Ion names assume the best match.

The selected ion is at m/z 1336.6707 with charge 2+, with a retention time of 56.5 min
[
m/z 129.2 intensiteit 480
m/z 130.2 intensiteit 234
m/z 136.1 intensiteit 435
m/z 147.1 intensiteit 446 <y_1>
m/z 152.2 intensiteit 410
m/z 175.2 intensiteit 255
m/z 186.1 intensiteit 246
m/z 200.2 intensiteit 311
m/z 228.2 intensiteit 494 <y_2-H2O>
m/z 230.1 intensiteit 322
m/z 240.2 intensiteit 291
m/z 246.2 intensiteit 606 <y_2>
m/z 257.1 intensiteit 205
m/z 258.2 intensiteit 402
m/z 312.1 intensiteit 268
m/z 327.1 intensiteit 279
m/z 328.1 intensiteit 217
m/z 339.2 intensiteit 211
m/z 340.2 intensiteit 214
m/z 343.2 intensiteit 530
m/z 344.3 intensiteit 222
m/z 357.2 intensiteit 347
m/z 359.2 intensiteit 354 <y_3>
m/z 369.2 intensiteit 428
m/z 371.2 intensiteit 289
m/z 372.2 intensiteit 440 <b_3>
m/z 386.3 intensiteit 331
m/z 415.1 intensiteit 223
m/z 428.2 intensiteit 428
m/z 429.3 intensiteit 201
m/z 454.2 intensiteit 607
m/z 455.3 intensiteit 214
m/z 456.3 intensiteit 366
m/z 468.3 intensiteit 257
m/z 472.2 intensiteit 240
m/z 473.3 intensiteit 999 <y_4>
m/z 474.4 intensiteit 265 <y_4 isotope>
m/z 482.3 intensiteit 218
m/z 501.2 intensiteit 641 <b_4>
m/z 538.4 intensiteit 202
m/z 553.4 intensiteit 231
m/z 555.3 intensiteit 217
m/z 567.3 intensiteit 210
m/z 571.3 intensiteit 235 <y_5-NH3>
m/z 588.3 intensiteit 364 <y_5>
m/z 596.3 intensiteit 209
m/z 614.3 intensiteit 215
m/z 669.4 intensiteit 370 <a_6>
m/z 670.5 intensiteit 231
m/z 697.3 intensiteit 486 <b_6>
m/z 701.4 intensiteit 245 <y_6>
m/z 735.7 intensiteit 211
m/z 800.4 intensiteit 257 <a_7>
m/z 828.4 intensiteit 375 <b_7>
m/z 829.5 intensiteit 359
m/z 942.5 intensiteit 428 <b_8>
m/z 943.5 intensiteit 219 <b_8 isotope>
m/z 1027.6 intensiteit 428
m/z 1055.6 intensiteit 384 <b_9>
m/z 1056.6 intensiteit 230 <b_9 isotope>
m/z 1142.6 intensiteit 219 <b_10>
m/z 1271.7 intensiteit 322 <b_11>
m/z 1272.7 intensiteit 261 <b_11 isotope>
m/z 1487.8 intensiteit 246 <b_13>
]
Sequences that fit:
- TNREPVMNLSESEVQEQLDNLVK	99%
Calculated monoisotopic mass: 2671.3123 Da | Precursor error: +5.4 ppm | Explained intensity: 42% | Cleavages seen: 15 of 22 | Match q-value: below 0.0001

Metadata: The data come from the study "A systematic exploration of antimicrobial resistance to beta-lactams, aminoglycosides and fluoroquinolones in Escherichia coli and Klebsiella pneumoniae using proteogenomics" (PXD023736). The sample derives from Escherichia coli. Recorded for this sample: material: cell pellet; medium: Mueller-Hinton II broth; time: overnight culture. enzyme=trypsin. The measurements used Orbitrap Fusion Lumos as the mass spectrometer and HCD for fragmentation. MS2 resolution: low (0.5 m/z tolerance).